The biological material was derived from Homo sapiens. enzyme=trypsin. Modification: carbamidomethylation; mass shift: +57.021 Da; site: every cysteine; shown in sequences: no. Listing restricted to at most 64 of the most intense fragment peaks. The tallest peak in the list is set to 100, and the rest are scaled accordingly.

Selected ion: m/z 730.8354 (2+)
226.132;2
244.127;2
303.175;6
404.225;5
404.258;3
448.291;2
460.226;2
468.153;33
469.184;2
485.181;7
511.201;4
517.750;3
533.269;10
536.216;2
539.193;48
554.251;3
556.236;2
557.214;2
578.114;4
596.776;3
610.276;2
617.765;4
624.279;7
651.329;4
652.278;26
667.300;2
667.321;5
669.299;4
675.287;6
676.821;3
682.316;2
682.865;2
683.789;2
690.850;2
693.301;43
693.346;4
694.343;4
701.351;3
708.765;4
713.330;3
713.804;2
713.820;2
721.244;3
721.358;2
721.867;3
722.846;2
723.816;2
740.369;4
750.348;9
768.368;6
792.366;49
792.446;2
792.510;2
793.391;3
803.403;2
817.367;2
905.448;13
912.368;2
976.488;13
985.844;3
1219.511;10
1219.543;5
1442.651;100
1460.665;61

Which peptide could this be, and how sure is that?
QLY[Phospho]ALVCETQR - 99%

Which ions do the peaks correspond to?
303.175 is y2; 404.225 is y3; 468.153 is b3-NH3; 485.181 is b3; 533.269 is y4; 539.193 is b4-NH3; 652.278 is b5-NH3; 669.299 is b5; 675.287 is y5-H2O; 693.301 is y5; 740.369 is a6; 750.348 is b6-H2O; 768.368 is b6; 792.366 is y6; 905.448 is y7; 976.488 is y8; 1219.511 is y9; 1460.665 is p

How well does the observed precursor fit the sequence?
Expected m/z 730.8338; deviation +2.2 ppm.

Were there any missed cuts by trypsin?
No site was missed.

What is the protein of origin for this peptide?
28S rRNA (cytosine-C(5))-methyltransferase (NSUN5, Q96P11), residues 35 to 45.

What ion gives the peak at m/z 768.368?
m/z 768.368, ion b6, the first 6 residues (QLYALV), charge 1+.